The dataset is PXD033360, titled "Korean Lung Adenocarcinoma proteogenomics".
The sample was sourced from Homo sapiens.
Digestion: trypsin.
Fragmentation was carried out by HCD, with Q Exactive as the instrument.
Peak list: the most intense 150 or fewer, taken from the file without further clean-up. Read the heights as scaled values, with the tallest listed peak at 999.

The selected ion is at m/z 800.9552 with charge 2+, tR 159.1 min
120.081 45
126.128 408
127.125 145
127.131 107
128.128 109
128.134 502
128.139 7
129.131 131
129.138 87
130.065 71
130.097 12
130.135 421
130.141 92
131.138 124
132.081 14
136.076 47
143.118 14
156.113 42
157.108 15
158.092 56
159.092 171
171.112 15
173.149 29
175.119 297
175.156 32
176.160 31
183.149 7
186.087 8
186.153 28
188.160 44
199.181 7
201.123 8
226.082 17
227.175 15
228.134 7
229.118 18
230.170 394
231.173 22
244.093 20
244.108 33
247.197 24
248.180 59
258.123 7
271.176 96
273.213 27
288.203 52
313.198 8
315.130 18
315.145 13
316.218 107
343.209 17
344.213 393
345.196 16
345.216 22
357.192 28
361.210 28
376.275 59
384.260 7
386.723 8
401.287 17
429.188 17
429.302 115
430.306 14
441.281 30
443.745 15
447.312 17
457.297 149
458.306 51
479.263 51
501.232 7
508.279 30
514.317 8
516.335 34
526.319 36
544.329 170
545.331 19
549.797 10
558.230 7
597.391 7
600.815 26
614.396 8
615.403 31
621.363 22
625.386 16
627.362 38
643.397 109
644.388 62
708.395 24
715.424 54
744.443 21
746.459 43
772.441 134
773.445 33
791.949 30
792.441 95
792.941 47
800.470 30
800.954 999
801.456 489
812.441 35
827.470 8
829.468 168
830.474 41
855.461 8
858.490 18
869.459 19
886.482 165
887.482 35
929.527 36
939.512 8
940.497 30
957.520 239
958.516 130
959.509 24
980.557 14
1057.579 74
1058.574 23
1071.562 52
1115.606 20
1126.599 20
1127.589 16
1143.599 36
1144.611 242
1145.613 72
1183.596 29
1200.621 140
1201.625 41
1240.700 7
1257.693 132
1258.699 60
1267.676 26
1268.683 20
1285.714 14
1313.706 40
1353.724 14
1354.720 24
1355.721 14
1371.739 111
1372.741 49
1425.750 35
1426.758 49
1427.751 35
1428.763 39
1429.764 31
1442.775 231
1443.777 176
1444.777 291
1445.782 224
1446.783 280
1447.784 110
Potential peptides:
#1 (+229.16)-NLSVENAWGILR (99%)
Mass error: +1.4 ppm; Intensity explained: 75%; Bond coverage: 11 of 11; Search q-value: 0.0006; Taxon: Homo sapiens; Neutral mass: 1599.896 Da
Marked peaks: 126.128 is tag reporter | 127.125 is tag reporter | 127.131 is tag reporter | 128.128 is tag reporter | 128.134 is tag reporter | 128.139 is tag reporter | 129.131 is tag reporter | 129.138 is tag reporter | 130.135 is tag reporter | 130.141 is tag reporter | 131.138 is tag reporter | 143.118 is int. GI-CO | 157.108 is y1-H2O | 158.092 is y1-NH3 | 159.092 is Imm-W | 171.112 is int. GI | 175.119 is y1 | 186.087 is int. NA | 199.181 is int. IL-CO | 201.123 is int. LS | 226.082 is int. EN-H2O | 227.175 is int. IL | 229.118 is int. VE | 230.170 is tag ion | 231.173 is tag ion isotope | 244.093 is int. EN | 244.108 is int. WG | 258.123 is int. AW | 271.176 is y2-NH3 | 288.203 is y2 | 315.130 is int. ENA | 315.145 is int. AWG | 316.218 is a1 | 344.213 is b1 | 345.216 is b1 isotope | 357.192 is int. WGI | 384.260 is y3-NH3 | 401.287 is y3 | 429.188 is int. NAWG | 429.302 is a2 | 430.306 is a2 isotope | 441.281 is y4-NH3 | 457.297 is b2 | 458.306 is y4 | 516.335 is a3 | 526.319 is b3-H2O | 544.329 is b3 | 545.331 is b3 isotope | 615.403 is a4 | 625.386 is b4-H2O | 627.362 is y5-NH3 | 643.397 is b4 | 644.388 is y5 | 715.424 is y6 | 744.443 is a5 | 772.441 is b5 | 773.445 is b5 isotope | 791.949 is precursor-H2O^2+ | 792.441 is precursor-NH3^2+ | 792.941 is precursor-NH3^2+ isotope | 800.954 is precursor^2+ | 801.456 is precursor^2+ isotope | 812.441 is y7-NH3 | 829.468 is y7 | 830.474 is y7 isotope | 858.490 is a6 | 869.459 is b6-NH3 | 886.482 is b6 | 887.482 is b6 isotope | 929.527 is a7 | 939.512 is b7-H2O | 940.497 is b7-NH3 | 957.520 is b7 | 958.516 is b7 isotope | 1057.579 is y9 | 1058.574 is y9 isotope | 1115.606 is a8 | 1126.599 is y10-H2O | 1143.599 is b8 | 1144.611 is y10 | 1145.613 is y10 isotope | 1183.596 is b9-NH3 | 1200.621 is b9 | 1201.625 is b9 isotope | 1257.693 is y11 | 1258.699 is y11 isotope | 1285.714 is a10 | 1313.706 is b10